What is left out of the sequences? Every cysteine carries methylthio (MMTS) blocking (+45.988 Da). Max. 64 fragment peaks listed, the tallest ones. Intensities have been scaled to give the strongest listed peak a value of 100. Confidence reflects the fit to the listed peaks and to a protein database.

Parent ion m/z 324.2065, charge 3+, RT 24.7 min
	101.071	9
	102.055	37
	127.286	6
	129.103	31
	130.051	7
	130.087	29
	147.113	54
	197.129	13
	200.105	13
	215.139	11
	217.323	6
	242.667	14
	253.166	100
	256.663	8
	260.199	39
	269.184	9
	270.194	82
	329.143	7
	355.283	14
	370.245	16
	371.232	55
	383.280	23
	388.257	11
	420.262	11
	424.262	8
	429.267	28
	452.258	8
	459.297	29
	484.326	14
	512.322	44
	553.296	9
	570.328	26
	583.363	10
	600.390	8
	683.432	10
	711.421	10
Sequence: LRLEAQLK
How sure: 0.99
Modifications: none
Theoretical neutral mass: 969.5971 Da
Bonds covered: 7 of 7
Protein: Small ribosomal subunit protein uS14m (MRP2, P10663)
Protein positions: 54-61
Observed mass: 969.598 Da
Ions assigned: 101.071 (imm Q); 102.055 (imm E); 129.103 (y1-H2O); 130.087 (y1-NH3); 147.113 (y1); 200.105 (internal AQ); 253.166 (b2-NH3); 256.663 (b4 2+); 260.199 (y2); 270.194 (b2); 355.283 (a3); 370.245 (y3-H2O); 371.232 (y3-NH3); 383.280 (b3); 388.257 (y3); 420.262 (y7-H2O 2+); 429.267 (y7 2+); 459.297 (y4); 484.326 (a4); 512.322 (b4); 570.328 (y5-H2O); 583.363 (b5); 711.421 (b6)

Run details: The biological source of the sample is Saccharomyces cerevisiae. The digesting enzyme was trypsin.